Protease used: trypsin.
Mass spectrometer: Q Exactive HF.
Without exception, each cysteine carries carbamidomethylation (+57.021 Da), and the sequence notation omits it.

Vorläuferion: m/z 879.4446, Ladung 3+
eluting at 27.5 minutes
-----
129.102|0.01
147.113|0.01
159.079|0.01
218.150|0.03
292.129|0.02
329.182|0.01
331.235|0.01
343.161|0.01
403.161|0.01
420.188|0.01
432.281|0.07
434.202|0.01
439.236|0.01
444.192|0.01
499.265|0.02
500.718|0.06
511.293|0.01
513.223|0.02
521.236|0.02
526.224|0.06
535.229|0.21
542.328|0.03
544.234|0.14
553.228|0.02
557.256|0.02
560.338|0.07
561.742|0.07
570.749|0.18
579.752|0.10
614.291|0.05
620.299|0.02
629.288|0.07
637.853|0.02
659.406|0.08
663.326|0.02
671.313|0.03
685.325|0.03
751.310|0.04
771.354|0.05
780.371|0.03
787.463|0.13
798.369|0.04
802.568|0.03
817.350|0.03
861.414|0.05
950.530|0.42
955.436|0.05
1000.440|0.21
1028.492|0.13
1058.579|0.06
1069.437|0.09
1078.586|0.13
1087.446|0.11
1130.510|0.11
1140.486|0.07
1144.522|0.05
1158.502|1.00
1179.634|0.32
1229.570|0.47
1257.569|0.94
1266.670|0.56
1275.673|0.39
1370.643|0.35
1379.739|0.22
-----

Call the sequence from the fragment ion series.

Precursor (3+) at m/z 879.4446: neutral mass 2635.312 Da.

The y-ion series, read from the C-terminus, with a start of 19.018 (water plus a proton):
y1 147.113: +128.095 = K
y2 218.150: +71.037 = A
y3 331.235: +113.085 = L/I
y4 432.281: +101.046 = T
y5 560.338: +128.057 = Q
y6 659.406: +99.068 = V
y7 787.463: +128.057 = Q
y8 950.530: +163.067 = Y
y9 1078.586: +128.056 = Q
y10 1179.634: +101.048 = T
y11 1266.670: +87.036 = S
y12 1379.739: +113.069 = L/I
From the last y ion to the whole peptide (MH+): 1256.58 = a stretch that the mass alone does not identify

b fragments, read from the N-terminus, starting with one proton (1.007):
b(n) 343.161: +342.154 = a stretch that the mass alone does not identify
b(n) 499.265: +156.104 = R
b(n) 614.291: +115.026 = D
b(n) 798.369: +184.078 = a gap consistent with P + S
b(n) 1000.440: +202.071 = a gap consistent with A + M, or D + S
b(n) 1158.502: +158.062 = a gap consistent with A + S, or G + T
b(n) 1257.569: +99.067 = V
b(n) 1370.643: +113.074 = L/I

That gives {342.154}RD{184.078}{202.071}{158.062}VLSTQYQVQTLAK; these steps do not settle the rest. I and L are not distinguished.

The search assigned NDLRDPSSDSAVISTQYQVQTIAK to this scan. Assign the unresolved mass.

342.154 Da is NDL, whose residues add up to 342.154.
184.078 Da is PS, whose residues add up to 184.085.
202.071 Da is SD, whose residues add up to 202.059.
158.062 Da is SA, whose residues add up to 158.069.
Calculated mass 2635.309 Da; observed 2635.312 Da.

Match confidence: 99%
Peak assignments: 129.102 [y1-18] | 147.113 [y1] | 218.150 [y2] | 292.129 [internal QY] | 329.182 [internal VQT] | 331.235 [y3] | 343.161 [b3] | 420.188 [internal QYQ] | 432.281 [y4] | 434.202 [b8-18^2] | 499.265 [b4] | 500.718 [b9^2] | 521.236 [internal TQYQ] | 535.229 [b10-18^2] | 542.328 [y5-18] | 544.234 [b10^2] | 560.338 [y5] | 570.749 [b11-18^2] | 579.752 [b11^2] | 614.291 [b5] | 629.288 [b12^2] | 659.406 [y6] | 771.354 [b15-17^2] | 780.371 [b7-18] | 787.463 [y7] | 798.369 [b7] | 950.530 [y8] | 1000.440 [b9] | 1069.437 [b10-18] | 1078.586 [y9] | 1087.446 [b10] | 1130.510 [a11] | 1140.486 [b11-18] | 1158.502 [b11] | 1179.634 [y10] | 1229.570 [a12] | 1257.569 [b12] | 1266.670 [y11] | 1370.643 [b13] | 1379.739 [y12]